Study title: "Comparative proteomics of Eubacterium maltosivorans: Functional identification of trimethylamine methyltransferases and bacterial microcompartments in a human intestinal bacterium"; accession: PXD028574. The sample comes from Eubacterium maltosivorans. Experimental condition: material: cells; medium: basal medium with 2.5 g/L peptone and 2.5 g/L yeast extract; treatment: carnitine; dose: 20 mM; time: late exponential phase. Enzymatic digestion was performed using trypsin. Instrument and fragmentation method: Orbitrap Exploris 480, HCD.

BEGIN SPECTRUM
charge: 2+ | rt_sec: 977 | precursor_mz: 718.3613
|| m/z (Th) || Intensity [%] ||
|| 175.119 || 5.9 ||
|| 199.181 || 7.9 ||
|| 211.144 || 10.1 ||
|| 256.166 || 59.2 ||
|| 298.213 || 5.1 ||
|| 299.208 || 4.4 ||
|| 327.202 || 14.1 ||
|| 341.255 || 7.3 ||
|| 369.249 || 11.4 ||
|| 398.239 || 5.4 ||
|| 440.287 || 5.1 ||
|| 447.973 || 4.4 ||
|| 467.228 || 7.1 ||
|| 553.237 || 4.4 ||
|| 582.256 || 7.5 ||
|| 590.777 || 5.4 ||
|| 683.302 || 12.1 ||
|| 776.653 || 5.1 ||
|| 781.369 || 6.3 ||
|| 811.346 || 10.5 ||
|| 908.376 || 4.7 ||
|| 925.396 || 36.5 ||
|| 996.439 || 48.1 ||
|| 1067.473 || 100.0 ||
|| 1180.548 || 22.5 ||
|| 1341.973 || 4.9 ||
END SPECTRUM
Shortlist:
1) AALIAANQTDYER, 99%
Modifications: none
Molecular formula: C61H98N18O22
Error: -1.6 ppm
Matched intensity: 84%
Cleavages seen: 9 of 12
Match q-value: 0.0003
Protein match: Gamma-glutamyl phosphate reductase (proA, A0A4P9CDB7)
Position in protein: 39-51
Protein's organism: Eubacterium maltosivorans
Observed mass: 1434.708 Da
Order not fixed by the main ion series: A1-L3, Y11-E12
Matched peaks: y1+ at 175.119; b3+ at 256.166; internal ALI at 298.213; a4+ at 341.255; b4+ at 369.249; b5+ at 440.287; y3+ at 467.228; y4+ at 582.256; y10++ at 590.777; y5+ at 683.302; y6+ at 811.346; y7-NH3+ at 908.376; y7+ at 925.396; y8+ at 996.439; y9+ at 1067.473; y10+ at 1180.548